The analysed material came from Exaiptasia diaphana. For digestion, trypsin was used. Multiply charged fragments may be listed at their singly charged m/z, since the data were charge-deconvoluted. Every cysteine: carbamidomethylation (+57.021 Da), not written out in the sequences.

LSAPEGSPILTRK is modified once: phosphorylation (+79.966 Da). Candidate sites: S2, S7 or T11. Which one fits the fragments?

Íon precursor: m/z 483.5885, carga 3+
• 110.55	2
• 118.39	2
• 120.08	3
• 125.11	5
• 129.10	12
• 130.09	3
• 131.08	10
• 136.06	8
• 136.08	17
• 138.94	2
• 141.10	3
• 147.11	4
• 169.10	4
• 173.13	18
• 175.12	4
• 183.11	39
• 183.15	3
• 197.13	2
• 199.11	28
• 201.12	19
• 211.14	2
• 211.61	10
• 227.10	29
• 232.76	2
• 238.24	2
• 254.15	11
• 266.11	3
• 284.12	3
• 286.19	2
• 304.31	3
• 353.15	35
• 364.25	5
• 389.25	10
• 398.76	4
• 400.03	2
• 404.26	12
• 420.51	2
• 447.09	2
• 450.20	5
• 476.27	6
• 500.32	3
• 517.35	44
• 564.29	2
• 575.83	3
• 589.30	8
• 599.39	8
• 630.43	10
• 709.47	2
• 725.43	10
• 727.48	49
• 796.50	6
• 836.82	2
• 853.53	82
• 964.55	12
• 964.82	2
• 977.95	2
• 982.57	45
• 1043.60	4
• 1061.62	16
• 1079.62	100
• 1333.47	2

S7 carries the modification: LSAPEGS(ph)PILTRK. Evidence: y3 at 404.26, y4 at 517.35 and y6 at 727.48. Fits S7. Does not fit T11. Take b2 at 201.12 and y10 2+ at 589.30: this evidence fits S7 and not S2.

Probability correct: 0.99
Labelled peaks: y10-H3PO4 1079.62, y8-H3PO4 853.53, y6 727.48, y9-H3PO4 982.57, y4 517.35, b2-H2O 183.11, internal PE 227.10, internal PE-CO 199.11, b2 201.12, a2 173.13, y3 404.26, y1-H2O 129.10, b3-H2O 254.15, y5 630.43, y10 2+ 589.30, y7-H3PO4 796.50, y6 2+ 364.25, y1 147.11, internal AP 169.10, y7-H3PO4 2+ 398.76, internal PEG-H2O 266.11, internal AP-CO 141.10, y4-NH3 500.32, y11-H3PO4 2+ 575.83, y1-NH3 130.09, internal PEG 284.12, internal PI-CO 183.15, y6-H2O 709.47, y2-NH3 286.19, internal PI 211.14